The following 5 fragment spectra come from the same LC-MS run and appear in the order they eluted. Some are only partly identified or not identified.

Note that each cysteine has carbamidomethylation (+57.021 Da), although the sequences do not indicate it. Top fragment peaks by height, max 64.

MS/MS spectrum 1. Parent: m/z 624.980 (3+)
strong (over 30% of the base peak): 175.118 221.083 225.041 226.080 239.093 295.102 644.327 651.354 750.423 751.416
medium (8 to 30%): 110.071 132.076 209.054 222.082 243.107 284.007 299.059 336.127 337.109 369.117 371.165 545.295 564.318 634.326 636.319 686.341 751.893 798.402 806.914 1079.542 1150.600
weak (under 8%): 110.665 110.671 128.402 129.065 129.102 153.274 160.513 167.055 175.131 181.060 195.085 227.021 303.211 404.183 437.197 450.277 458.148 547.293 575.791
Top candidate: NQQITHANNTVSNFKR at M+1
Confidence: medium, 80%
Also possible: another sequence or form [very low, 20%]
Fragment ions:
- imm(H), 110.071
- y1, 175.118
- b2-NH3, 226.080
- b2, 243.107
- y2, 303.211
- b3, 371.165
- y3, 450.277
- y4-NH3, 547.293
- y4, 564.318
- y10(2+), 575.791
- y5-NH3, 634.326
- y11(2+), 644.327
- y5, 651.354
- y12-NH3(2+), 686.341
- y6, 750.423
- y14-NH3(2+), 806.914
- y9, 1079.542
- y10, 1150.600

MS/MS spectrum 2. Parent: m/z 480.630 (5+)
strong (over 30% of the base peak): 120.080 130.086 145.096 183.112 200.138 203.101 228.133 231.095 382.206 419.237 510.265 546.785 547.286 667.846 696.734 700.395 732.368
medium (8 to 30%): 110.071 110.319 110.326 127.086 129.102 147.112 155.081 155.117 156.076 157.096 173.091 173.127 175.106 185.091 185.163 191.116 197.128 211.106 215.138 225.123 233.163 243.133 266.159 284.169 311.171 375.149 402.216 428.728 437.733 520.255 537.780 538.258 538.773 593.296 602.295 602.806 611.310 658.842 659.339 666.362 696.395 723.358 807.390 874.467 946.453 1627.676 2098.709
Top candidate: NLTASDMTTELEAFAHRPEHK at M+1
Confidence: fairly high, 90%
Also possible: none
Fragment ions:
- imm(H), 110.071
- imm(F), 120.080
- y1-H2O, 129.102
- y1-NH3, 130.086
- int TA-CO, 145.096
- y1, 147.112
- int TA-H2O, 155.081
- int TA, 173.091
- int TT-CO, 175.106
- int TT-H2O, 185.091
- int LT-H2O, 197.128
- a2, 200.138
- int TT, 203.101
- b2-NH3, 211.106
- int LT, 215.138
- int EL-H2O, 225.123
- b2, 228.133
- int TE, 231.095
- int EL, 243.133
- y2-H2O, 266.159
- y2, 284.169
- b3-H2O, 311.171
- int TASD, 375.149
- b4-H2O, 382.206
- y6(2+), 402.216
- y7-H2O(2+), 428.728
- y7(2+), 437.733
- y4, 510.265
- y9-H2O(2+), 537.780
- y9(2+), 546.785
- y9(2+) M+1, 547.286
- y10-H2O(2+), 602.295
- y10(2+), 611.310
- y11-H2O(2+), 658.842
- y11-NH3(2+), 659.339
- y5, 666.362
- y11(2+), 667.846
- y12-H2O(2+), 723.358
- y12(2+), 732.368
- y7, 874.467

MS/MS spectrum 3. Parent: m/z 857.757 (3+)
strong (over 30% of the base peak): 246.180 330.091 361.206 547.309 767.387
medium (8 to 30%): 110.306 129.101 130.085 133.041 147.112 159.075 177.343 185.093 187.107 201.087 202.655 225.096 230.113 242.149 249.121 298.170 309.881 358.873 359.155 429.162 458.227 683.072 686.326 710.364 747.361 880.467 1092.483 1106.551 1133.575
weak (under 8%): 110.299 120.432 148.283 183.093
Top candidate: TGAEVDITGM[+15.9949]TMLLQNLGYSVDVK
Confidence: medium, 75%
Also possible: TGAEVDITGMTM[+15.9949]LLQNLGYSVDVK [very low, 20%]
The doubt is over which residue is modified.
Fragment ions (top candidate):
- y1-H2O, 129.101
- y1-NH3, 130.085
- y1, 147.112
- b2, 159.075
- int SV, 187.107
- int AE, 201.087
- b3, 230.113
- int LQ, 242.149
- y2, 246.180
- b4, 359.155
- y3, 361.206
- b5, 458.227
- y5, 547.309
- b7, 686.326
- y6, 710.364
- y7, 767.387
- y8, 880.467
- b11, 1092.483

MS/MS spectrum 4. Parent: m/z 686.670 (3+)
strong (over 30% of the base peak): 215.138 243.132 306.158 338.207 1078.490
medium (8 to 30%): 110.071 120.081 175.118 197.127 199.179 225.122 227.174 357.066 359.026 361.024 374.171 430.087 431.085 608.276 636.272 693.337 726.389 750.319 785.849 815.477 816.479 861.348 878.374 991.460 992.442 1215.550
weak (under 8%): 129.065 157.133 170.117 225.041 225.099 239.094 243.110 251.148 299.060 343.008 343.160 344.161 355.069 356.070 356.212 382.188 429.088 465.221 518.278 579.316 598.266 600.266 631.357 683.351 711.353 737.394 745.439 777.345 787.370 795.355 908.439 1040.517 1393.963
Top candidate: EILLEMIHSIQNSQDMR at M+1
Confidence: fairly high, 90%
Also possible: none
Fragment ions:
- imm(H), 110.071
- y1, 175.118
- int IL-CO, 199.179
- a2, 215.138
- int HS, 225.099
- b2-H2O, 225.122
- int IL, 227.174
- int QN, 243.110
- b2, 243.132
- int IH, 251.148
- y2, 306.158
- b3-H2O, 338.207
- b3, 356.212
- int LEM, 374.171
- int MIH, 382.188
- y10(2+), 608.276
- y5, 636.272
- y6, 750.319
- y13-H2O(2+), 785.849
- y7-NH3, 861.348
- y7, 878.374
- y8, 991.460
- y9, 1078.490
- y10, 1215.550

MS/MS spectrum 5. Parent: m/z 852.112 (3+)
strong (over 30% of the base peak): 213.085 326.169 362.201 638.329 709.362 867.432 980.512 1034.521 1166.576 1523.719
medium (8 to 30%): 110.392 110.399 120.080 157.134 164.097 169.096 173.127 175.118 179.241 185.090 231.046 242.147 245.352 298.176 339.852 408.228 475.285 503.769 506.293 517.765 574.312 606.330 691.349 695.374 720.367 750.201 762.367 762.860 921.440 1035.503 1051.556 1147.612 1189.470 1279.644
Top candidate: KHSEQVPDILQLN[+0.9840]AIFNMLNTK
Confidence: high, 99%
Also possible: none
Fragment ions:
- imm(F), 120.080
- int PD-CO, 185.090
- int PD, 213.085
- int LQ, 242.147
- int PDI, 326.169
- y3, 362.201
- y4, 475.285
- b9(2+), 517.765
- b10(2+), 574.312
- y5, 606.330
- b11(2+), 638.329
- b6-H2O, 691.349
- y12-H2O(2+), 695.374
- b6, 709.362
- y6, 720.367
- y7, 867.432
- b8, 921.440
- y8, 980.512
- b9, 1034.521
- y9, 1051.556
- b10, 1147.612
- y10, 1166.576
- y11, 1279.644

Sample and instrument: Organism(s): Homo sapiens. Proteins were proteolysed with trypsin. The fragmentation method was HCD.